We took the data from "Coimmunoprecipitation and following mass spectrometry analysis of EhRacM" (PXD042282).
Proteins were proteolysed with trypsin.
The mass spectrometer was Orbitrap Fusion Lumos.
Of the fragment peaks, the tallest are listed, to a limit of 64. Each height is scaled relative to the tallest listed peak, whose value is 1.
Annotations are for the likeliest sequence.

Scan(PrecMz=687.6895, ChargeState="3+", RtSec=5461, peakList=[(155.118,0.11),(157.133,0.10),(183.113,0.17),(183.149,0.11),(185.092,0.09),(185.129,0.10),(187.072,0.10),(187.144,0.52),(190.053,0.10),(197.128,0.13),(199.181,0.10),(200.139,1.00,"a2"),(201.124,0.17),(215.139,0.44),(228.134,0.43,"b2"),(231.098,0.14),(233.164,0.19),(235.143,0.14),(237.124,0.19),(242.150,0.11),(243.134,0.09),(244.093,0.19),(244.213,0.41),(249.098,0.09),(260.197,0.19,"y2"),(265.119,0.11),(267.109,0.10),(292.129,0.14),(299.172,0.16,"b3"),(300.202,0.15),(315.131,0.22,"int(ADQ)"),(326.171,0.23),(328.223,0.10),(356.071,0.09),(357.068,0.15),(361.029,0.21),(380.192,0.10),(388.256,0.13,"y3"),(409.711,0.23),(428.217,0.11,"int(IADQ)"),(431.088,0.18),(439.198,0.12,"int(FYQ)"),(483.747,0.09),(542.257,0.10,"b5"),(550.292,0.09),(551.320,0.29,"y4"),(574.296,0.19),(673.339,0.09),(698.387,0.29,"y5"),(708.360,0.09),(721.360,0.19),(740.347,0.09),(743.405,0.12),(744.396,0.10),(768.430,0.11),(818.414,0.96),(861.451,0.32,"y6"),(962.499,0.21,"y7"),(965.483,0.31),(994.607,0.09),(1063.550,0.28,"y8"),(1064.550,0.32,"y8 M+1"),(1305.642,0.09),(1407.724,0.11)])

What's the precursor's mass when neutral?
The expression (m/z − 1.00728) × 3 evaluates to 2060.047 Da.

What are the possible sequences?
{"NIADQLTEITTYFYQIK": "99%"}

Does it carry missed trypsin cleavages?
No.

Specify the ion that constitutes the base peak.
The peak at m/z 200.139 is assigned to a2, which represents the first 2 residues (NI), charge 1+, minus CO.